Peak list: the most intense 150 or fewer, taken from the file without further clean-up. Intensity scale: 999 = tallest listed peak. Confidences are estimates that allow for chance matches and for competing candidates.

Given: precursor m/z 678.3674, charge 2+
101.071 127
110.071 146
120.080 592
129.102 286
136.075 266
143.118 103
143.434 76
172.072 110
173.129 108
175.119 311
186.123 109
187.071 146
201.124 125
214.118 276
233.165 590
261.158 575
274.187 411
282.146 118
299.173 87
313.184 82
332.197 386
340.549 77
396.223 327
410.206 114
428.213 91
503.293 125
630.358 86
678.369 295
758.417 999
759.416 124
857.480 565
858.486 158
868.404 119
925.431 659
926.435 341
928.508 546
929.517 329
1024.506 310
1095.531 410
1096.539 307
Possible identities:
1. EGLQAVGALQDVR [almost certain, 99%]
Mods: none
Chemical formula: C57H98N18O20
Error: -0.2 ppm
Share of listed intensity explained: 34%
Order taken from the database: E1-G2, L3-Q4, G7-A8, L9-D11
Peak identities: 758.417 is y7; 857.480 is y8; 274.187 is y2; 175.119 is y1; 678.369 is precursor 2+; 858.486 is y8 iso1; 187.071 is b2; 101.071 is imm(Q); 759.416 is y7 iso1; 282.146 is b3-H2O; 410.206 is b4-H2O; 428.213 is b4; 299.173 is int. GLQ; 630.358 is y5; 313.184 is int. LQA

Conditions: Proteins were proteolysed with trypsin. The experiment used Q Exactive as its mass spectrometer.